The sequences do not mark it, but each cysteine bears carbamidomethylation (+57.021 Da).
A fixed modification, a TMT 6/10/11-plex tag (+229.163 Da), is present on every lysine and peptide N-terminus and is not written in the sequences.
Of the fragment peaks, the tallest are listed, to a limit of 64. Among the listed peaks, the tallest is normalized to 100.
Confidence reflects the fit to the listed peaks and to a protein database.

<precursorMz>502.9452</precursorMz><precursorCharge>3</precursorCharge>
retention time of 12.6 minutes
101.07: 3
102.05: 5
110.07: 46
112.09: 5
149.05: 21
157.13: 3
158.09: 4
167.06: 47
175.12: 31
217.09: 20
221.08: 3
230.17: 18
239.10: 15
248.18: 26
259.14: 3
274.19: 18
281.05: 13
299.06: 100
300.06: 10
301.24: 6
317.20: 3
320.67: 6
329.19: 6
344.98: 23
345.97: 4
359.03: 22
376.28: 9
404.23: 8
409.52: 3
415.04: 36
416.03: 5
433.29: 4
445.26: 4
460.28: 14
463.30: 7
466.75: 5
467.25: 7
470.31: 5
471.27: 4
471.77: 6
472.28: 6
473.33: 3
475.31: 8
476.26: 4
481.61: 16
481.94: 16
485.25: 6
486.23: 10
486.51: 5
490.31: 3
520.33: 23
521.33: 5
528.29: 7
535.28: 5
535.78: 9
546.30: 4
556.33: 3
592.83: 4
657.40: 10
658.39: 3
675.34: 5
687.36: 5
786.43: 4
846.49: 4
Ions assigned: 376.28 -> y(1) +K, 463.30 -> y(2) +S, 520.33 -> y(3) +G, 657.40 -> y(4) +H, 329.19 -> y(4)^2, 485.25 -> b(6)-18^2, 301.24 -> a(1), 481.61 -> precursor-64^3, 101.07 -> imm Q, 110.07 -> imm H, 230.17 -> intact tag, 481.94 -> precursor-64^3 13C
What it could be:
1. VM[+15.9949]M[+15.9949]QVHGSK [0.90]
Modifications: oxidation on M2 and oxidation on M3
Error: +2.5 ppm
Intensity explained: 22%
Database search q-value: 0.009
Precursor neutral mass: 1505.814 Da

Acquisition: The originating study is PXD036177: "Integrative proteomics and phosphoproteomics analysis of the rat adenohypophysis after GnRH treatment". Origin (species): Rattus norvegicus. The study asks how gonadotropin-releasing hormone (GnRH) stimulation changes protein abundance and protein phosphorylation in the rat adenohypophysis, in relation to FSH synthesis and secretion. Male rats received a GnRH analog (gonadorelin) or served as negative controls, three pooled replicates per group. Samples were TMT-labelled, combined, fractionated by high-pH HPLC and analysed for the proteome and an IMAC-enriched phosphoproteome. Sample details: material: adenohypophysis; multiplexed conditions: negative control and GnRH (gonadorelin) treated. Cleaved with trypsin. Instrument and fragmentation method: Q Exactive HF, HCD.